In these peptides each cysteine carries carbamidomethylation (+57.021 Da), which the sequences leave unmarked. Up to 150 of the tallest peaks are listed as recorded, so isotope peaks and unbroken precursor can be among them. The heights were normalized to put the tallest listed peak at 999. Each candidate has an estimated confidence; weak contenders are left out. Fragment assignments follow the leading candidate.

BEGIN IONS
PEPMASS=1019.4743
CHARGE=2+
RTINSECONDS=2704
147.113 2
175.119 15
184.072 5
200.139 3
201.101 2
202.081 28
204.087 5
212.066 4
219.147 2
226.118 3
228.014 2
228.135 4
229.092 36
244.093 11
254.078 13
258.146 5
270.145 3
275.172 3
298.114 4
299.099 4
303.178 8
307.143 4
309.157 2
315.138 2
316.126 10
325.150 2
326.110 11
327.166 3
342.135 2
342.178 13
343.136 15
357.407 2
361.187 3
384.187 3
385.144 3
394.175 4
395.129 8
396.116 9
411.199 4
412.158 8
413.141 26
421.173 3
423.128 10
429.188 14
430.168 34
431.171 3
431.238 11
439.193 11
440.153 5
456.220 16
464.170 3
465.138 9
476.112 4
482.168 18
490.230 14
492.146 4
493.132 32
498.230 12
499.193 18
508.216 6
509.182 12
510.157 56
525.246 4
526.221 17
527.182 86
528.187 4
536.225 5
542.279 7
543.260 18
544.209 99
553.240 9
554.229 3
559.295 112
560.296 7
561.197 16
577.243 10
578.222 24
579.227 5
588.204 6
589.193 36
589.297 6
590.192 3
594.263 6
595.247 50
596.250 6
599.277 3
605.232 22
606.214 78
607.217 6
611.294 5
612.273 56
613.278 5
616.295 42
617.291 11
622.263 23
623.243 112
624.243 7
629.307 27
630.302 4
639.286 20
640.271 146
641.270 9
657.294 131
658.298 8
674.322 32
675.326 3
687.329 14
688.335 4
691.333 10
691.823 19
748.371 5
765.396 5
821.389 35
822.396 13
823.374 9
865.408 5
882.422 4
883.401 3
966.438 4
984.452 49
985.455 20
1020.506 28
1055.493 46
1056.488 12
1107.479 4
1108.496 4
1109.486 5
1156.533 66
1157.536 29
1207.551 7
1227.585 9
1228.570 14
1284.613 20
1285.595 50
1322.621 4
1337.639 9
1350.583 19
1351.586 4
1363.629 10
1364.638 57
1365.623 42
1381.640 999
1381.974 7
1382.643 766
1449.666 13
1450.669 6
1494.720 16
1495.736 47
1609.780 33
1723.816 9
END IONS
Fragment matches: y1 +R (175.119); y2 +Q (303.178); y3 +Q (431.238); y4 +Q (559.295); y5 +D (674.322); y6 +F (821.389); y7 +Y (984.452); y8 +A (1055.493); y9 +T (1156.533); y10 +A (1227.585); y11 +G (1284.613); y12 +P (1381.640); y12++ (691.333); y13 +I (1494.720); b2 +NS (202.081); b3 +N (316.126); b4 +N (430.168); b5 +N (544.209); b6 +I (657.294); b9 +PGA (882.422); b13 (1364.638); y12-H2O (1363.629); b2-H2O (184.072); b3-H2O (298.114); b3-NH3 (299.099); b4-H2O (412.158); b4-NH3 (413.141); b5-NH3 (527.182); b6-H2O (639.286); b6-NH3 (640.271); b10-NH3 (966.438); int NI-CO (200.139); int PGA (226.118); int NI (228.135); int NN (229.092); int DQ (244.093); int PGAT (327.166); int NNI (342.178); int NNN (343.136); int NNNI (456.220); int YFDQ (554.229); b4 13C (431.171); b5-NH3 13C (528.187); y4 13C (560.296); b6-NH3 13C (641.270); b6 13C (658.298); y5 13C (675.326); y6 13C (822.396); y7 13C (985.455); y8 13C (1056.488); y9 13C (1157.536); y12 13C (1382.643)
Potential peptides:
  NSNNNIPGATAYFDQQQR	firm
Elemental formula: C85H128N28O31 | Calculated mass: 2036.9300 Da | Precursor error: +2.0 ppm | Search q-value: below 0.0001
Another precursor seems to contribute: FVNEVVNQYEQAPEDQK/2 at m/z 1018.98, with y1 (147.113); y2 (275.172); b3 (361.187); b4 (490.230); b5 (589.297); y5 (616.295); y6 (687.329)

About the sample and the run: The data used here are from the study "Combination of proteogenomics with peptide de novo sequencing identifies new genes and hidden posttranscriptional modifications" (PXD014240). organism=Sordaria macrospora. Sample details: strain: R19027 (wild type); genotype: wild type; genome: PRJNA391581; material: mycelium; time: 7 days; medium: BMM liquid medium; method: trypsin digestion, pH 8. Cleaved with trypsin.